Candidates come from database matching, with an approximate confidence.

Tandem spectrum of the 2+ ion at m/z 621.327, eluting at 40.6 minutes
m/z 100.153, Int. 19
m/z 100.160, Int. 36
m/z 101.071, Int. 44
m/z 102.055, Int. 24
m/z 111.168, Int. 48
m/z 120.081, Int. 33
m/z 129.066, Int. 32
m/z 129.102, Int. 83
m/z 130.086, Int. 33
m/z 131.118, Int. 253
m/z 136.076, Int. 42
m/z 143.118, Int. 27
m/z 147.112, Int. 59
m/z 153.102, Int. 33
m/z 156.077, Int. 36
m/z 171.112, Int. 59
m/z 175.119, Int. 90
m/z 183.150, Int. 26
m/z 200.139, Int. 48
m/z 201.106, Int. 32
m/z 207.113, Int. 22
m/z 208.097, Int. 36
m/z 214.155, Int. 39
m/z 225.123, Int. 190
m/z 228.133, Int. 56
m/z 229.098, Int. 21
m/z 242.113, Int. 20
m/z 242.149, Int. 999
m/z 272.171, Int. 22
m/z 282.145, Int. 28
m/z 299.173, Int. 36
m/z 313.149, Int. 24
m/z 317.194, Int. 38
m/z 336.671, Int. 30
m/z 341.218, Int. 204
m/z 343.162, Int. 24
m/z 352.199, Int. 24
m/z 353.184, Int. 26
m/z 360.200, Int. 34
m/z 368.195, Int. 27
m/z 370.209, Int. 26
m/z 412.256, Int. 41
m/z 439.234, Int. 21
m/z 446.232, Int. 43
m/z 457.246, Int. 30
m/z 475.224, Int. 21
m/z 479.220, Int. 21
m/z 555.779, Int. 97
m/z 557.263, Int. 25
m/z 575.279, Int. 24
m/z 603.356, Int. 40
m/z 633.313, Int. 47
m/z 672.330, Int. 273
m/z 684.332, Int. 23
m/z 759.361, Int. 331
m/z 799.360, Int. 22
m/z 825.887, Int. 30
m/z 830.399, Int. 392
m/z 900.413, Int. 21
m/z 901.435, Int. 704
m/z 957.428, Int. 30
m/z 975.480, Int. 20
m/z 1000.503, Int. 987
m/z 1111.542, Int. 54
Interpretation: IQVAASPEEAAR, confident
Share of listed intensity explained: 78%; Cleavages seen: 9 of 11; Protein match: 5-amino-6-(5-phosphoribosylamino)uracil reductase (AXG93_1774s1330, A0A176W314); Protein's organism: Marchantia polymorpha; Observed mass: 1240.639 Da
Fragment ions:
m/z 100.153, Int. 19 [none]
m/z 100.160, Int. 36 [none]
m/z 101.071, Int. 44 [immonium Q]
m/z 102.055, Int. 24 [immonium E]
m/z 111.168, Int. 48 [none]
m/z 120.081, Int. 33 [none]
m/z 129.066, Int. 32 [none]
m/z 129.102, Int. 83 [none]
m/z 130.086, Int. 33 [none]
m/z 131.118, Int. 253 [none]
m/z 136.076, Int. 42 [none]
m/z 143.118, Int. 27 [int. VA-CO]
m/z 147.112, Int. 59 [none]
m/z 153.102, Int. 33 [none]
m/z 156.077, Int. 36 [none]
m/z 171.112, Int. 59 [int. VA]
m/z 175.119, Int. 90 [y(1)]
m/z 183.150, Int. 26 [none]
m/z 200.139, Int. 48 [int. QV-CO]
m/z 201.106, Int. 32 [none]
m/z 207.113, Int. 22 [none]
m/z 208.097, Int. 36 [none]
m/z 214.155, Int. 39 [a(2)]
m/z 225.123, Int. 190 [b(2)-NH3]
m/z 228.133, Int. 56 [int. QV]
m/z 229.098, Int. 21 [none]
m/z 242.113, Int. 20 [none]
m/z 242.149, Int. 999 [b(2)]
m/z 272.171, Int. 22 [none]
m/z 282.145, Int. 28 [none]
m/z 299.173, Int. 36 [int. QVA]
m/z 313.149, Int. 24 [none]
m/z 317.194, Int. 38 [y(3)]
m/z 336.671, Int. 30 [y(6)^2]
m/z 341.218, Int. 204 [b(3)]
m/z 343.162, Int. 24 [none]
m/z 352.199, Int. 24 [none]
m/z 353.184, Int. 26 [none]
m/z 360.200, Int. 34 [none]
m/z 368.195, Int. 27 [none]
m/z 370.209, Int. 26 [int. QVAA]
m/z 412.256, Int. 41 [b(4)]
m/z 439.234, Int. 21 [none]
m/z 446.232, Int. 43 [y(4)]
m/z 457.246, Int. 30 [none]
m/z 475.224, Int. 21 [none]
m/z 479.220, Int. 21 [none]
m/z 555.779, Int. 97 [y(11)-H2O^2]
m/z 557.263, Int. 25 [y(5)-H2O]
m/z 575.279, Int. 24 [y(5)]
m/z 603.356, Int. 40 [none]
m/z 633.313, Int. 47 [none]
m/z 672.330, Int. 273 [y(6)]
m/z 684.332, Int. 23 [none]
m/z 759.361, Int. 331 [y(7)]
m/z 799.360, Int. 22 [none]
m/z 825.887, Int. 30 [none]
m/z 830.399, Int. 392 [y(8)]
m/z 900.413, Int. 21 [none]
m/z 901.435, Int. 704 [y(9)]
m/z 957.428, Int. 30 [none]
m/z 975.480, Int. 20 [none]
m/z 1000.503, Int. 987 [y(10)]
m/z 1111.542, Int. 54 [y(11)-NH3]

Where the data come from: The sample analysed here came from Marchantia polymorpha. Sample details: run type: fraction series; material: thallus with rhizoids; pooled conditions: Tak-1, Tak-2, Mpfer-1, Mpmri-1; extract: strong cation exchange fractionation; fraction: SCX fraction 5. Protein digestion was performed with trypsin. Instrument: Q Exactive Plus (fragmentation by HCD).